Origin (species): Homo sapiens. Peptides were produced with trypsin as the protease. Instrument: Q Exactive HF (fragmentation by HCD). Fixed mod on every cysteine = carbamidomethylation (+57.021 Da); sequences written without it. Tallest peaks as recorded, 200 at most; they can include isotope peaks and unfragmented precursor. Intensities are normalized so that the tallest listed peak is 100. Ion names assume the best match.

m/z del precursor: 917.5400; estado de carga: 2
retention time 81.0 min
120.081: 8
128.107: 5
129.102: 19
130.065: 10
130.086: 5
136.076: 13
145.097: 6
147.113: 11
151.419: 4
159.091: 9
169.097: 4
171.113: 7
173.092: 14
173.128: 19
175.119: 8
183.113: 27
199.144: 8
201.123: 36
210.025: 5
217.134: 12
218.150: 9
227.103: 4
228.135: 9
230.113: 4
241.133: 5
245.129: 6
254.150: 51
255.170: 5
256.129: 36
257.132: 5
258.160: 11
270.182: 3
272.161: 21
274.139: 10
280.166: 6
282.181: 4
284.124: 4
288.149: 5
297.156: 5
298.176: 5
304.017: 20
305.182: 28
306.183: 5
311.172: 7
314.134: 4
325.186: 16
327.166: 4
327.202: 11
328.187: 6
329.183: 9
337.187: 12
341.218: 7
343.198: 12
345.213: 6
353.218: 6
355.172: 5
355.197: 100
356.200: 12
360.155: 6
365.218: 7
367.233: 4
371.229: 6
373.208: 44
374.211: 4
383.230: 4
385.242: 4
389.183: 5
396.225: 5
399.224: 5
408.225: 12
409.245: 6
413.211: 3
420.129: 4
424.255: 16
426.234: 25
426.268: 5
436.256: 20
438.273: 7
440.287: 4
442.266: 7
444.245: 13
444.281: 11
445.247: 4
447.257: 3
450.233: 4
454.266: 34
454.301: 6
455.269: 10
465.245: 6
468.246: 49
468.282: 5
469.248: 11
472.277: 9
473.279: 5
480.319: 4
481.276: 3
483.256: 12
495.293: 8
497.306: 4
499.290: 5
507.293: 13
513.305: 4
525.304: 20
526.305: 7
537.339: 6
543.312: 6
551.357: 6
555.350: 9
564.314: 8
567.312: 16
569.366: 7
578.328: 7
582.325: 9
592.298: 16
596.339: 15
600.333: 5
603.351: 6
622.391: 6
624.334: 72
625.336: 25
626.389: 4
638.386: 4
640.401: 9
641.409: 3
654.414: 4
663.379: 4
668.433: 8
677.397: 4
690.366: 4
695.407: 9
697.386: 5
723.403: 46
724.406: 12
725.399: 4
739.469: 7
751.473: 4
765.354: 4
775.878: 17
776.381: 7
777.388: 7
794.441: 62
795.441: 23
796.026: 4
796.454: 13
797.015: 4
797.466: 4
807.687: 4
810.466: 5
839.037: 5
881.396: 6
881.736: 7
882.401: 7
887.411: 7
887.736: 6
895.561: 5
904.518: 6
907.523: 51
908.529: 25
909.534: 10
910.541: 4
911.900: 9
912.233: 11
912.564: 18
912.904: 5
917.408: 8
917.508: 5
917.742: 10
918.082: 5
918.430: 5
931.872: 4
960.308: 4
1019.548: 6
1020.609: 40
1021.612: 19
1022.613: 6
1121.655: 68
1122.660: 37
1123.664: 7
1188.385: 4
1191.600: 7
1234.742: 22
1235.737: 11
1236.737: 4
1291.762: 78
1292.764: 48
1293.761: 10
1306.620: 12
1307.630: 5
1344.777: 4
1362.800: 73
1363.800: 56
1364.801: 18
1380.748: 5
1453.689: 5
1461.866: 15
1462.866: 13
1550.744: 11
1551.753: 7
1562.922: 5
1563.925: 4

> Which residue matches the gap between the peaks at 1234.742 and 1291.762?
The residue matching the gap of 57.020 is glycine (G), residue mass 57.021.

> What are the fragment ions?
y_1 147.113, y_2 218.150, y_3 305.182, y_4 468.246, y_5 567.312, y_6 624.334, y_7 723.403, y_8 794.441, y_9 907.523, y_9(2+) 454.266, y_10 1020.609, y_11 1121.655, y_12 1234.742, y_13 1291.762, y_14 1362.800, y_15 1461.866, y_16 1562.922, b_2 201.123, b_3 272.161, b_4 373.208, b_5 472.277, b_6 543.312, b_7 600.333, y_1-H2O 129.102, y_1-NH3 130.086, y_4-H2O 450.233, y_14-H2O 1344.777, b_2-H2O 183.113, b_3-H2O 254.150, b_4-H2O 355.197, b_6-H2O 525.304, b_7-H2O 582.325, b_8-H2O 695.407, b_9-H2O 796.454, a_2 173.128, a_4 345.213, a_5 444.281, internal TA-CO 145.097, internal VA 171.113, internal TA 173.092, internal VAG 228.135, internal TAT-H2O 256.129, internal TAT 274.139, internal AVGV 327.202, internal TVAG 329.183, internal VAGL 341.218, internal ATVA 343.198, internal GLTL 385.242, imm(Y) 136.076, internal TAT-H2O+i 257.132, y_3+i 306.183, b_4-H2O+i 356.200, b_4+i 374.211, y_4+i 469.248, b_5+i 473.279, b_6-H2O+i 526.305, y_6+i 625.336, y_7+i 724.406, y_8+i 795.441, y_9+i 908.529, y_9+2i 909.534, y_9+3i 910.541, y_10+i 1021.612, y_10+2i 1022.613, y_11+i 1122.660, y_11+2i 1123.664, y_12+i 1235.737, y_12+2i 1236.737, y_13+i 1292.764, y_13+2i 1293.761, y_14+i 1363.800, y_14+2i 1364.801, y_15+i 1462.866, y_16+i 1563.925

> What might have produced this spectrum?
VTATVAGLTLLAVGVYSAK (confident, 99%)

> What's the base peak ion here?
The signal at m/z 355.197 is annotated b_4-H2O: the first 4 residues (VTAT), charge 1+ after loss of water.

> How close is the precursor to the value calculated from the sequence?
Calculated m/z 917.5379 implies an error of +2.3 ppm.

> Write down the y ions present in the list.
y1, y2, y3, y4, y5, y6, y7, y8, y9, y10, y11, y12, y13, y14, y15 and y16.

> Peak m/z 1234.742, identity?
The signal at m/z 1234.742 is annotated y_12: the last 12 residues (LTLLAVGVYSAK), charge 1+.